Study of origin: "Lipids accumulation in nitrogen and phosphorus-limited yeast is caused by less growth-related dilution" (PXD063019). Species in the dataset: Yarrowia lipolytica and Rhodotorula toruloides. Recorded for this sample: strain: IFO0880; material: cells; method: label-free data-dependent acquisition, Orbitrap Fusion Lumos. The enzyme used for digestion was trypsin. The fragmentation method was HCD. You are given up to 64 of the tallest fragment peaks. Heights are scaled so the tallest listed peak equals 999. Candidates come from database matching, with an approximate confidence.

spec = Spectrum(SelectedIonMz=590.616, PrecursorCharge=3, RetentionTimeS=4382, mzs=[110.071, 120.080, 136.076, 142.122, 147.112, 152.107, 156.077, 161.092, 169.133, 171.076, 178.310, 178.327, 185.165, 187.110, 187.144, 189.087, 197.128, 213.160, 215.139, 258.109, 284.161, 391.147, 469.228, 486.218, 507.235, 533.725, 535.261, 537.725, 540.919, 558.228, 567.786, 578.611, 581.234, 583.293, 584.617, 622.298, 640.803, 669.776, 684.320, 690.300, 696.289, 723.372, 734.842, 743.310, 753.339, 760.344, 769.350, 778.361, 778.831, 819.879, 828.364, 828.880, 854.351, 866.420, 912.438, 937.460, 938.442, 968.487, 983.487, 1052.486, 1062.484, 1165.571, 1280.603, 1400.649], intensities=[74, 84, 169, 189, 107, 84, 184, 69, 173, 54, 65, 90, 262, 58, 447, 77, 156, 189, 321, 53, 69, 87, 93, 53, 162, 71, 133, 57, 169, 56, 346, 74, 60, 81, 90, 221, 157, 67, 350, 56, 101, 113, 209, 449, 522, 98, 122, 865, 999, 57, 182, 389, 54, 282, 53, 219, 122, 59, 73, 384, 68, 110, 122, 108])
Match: LTSTSDLDAIMSHIEH
Posterior probability: 0.99
PTMs: none
Formula: C74H120N20O28S
Calculated mass: 1768.8302 Da
Share of listed intensity explained: 53%
Backbone bonds with an ion: 13 of 15
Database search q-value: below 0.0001
From protein: Glycogen debranching enzyme (FGENESH: predicted gene_2.643, A0A0K3C9R9)
Measured neutral mass: 1768.826 Da
Termini: one end was not made by the enzyme
Order not fixed by the main ion series: H13-E15
Fragment annotation: 110.07 (imm(H)), 156.08 (y1), 161.09 (internal TS-CO), 171.08 (internal TS-H2O), 187.14 (a2), 189.09 (internal TS), 197.13 (b2-H2O), 215.14 (b2), 284.16 (b3-H2O), 391.15 (internal STSD), 469.23 (y8++), 535.26 (y4), 583.29 (y10++), 584.62 (p-H2O+++), 622.30 (y5), 640.80 (y11++), 684.32 (y12++), 734.84 (y13++), 753.34 (y6), 769.35 (y14-H2O++), 778.36 (y14++), 819.88 (y15-H2O++), 828.88 (y15++), 866.42 (y7), 937.46 (y8), 1052.49 (y9), 1165.57 (y10), 1280.60 (y11)